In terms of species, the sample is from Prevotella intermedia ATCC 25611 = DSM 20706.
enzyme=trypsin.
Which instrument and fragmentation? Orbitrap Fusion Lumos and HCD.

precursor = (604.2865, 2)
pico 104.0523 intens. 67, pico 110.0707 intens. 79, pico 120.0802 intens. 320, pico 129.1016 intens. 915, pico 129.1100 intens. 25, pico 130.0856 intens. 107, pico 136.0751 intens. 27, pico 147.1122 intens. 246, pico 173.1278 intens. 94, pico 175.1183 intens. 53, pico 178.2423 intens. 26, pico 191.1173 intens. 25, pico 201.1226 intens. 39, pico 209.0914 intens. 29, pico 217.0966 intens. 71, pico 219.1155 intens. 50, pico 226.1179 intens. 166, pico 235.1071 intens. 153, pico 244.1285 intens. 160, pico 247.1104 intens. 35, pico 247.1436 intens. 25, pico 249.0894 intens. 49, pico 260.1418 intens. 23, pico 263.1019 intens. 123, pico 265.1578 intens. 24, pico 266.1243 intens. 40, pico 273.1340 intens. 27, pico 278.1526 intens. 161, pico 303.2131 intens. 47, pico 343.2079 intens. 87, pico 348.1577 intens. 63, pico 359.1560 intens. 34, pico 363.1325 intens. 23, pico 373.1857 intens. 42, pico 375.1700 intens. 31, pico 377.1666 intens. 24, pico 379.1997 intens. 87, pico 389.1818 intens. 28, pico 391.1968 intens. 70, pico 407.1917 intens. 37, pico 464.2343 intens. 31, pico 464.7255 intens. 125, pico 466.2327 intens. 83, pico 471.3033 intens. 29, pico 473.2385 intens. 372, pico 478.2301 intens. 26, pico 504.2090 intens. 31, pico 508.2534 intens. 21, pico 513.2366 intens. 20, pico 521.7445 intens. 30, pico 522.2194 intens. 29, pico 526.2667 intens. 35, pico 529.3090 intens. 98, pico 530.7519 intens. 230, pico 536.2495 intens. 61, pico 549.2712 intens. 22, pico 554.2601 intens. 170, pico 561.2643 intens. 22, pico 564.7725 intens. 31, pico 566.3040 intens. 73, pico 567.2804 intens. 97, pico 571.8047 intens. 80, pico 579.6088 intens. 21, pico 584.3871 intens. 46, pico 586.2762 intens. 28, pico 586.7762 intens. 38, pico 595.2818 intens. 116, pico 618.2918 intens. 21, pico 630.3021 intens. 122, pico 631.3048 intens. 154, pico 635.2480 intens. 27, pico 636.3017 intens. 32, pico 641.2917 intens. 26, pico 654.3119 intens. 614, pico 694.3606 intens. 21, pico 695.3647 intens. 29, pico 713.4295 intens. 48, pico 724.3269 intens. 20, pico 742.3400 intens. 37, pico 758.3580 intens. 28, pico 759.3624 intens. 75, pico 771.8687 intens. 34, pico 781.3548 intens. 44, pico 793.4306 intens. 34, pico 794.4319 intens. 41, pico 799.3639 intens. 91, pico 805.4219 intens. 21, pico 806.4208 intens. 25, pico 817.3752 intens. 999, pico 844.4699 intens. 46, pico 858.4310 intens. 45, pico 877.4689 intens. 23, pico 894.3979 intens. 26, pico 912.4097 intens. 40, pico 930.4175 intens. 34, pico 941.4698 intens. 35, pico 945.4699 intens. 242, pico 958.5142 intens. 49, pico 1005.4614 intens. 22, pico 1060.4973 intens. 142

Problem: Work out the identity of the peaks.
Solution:
mz,ion
104.0523,imm. M
120.0802,imm. F
129.1016,y1-H2O+
130.0856,y1-NH3+
136.0751,imm. Y
147.1122,y1+
235.1071,a2+
244.1285,DK internal
260.1418,y2-H2O+
263.1019,b2+
278.1526,y2+
373.1857,b3-H2O+
377.1666,STST internal
379.1997,y3+
391.1968,b3+
407.1917,DKY internal
464.2343,y8-H2O++
464.7255,y8-NH3++
466.2327,y4+
473.2385,y8++
521.7445,y9-H2O++
526.2667,a4+
530.7519,y9++
536.2495,b4-H2O+
549.2712,y5-H2O+
554.2601,b4+
567.2804,y5+
595.2818,precursor-H2O++
636.3017,y6-H2O+
641.2917,b5+
654.3119,y6+
724.3269,b6-H2O+
742.3400,b6+
799.3639,y7-H2O+
817.3752,y7+
912.4097,b8-H2O+
930.4175,b8+
945.4699,y8+
1060.4973,y9+

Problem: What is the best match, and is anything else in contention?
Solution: FDKYSTSTMK
Match probability: 99%
Lower-ranked matches: none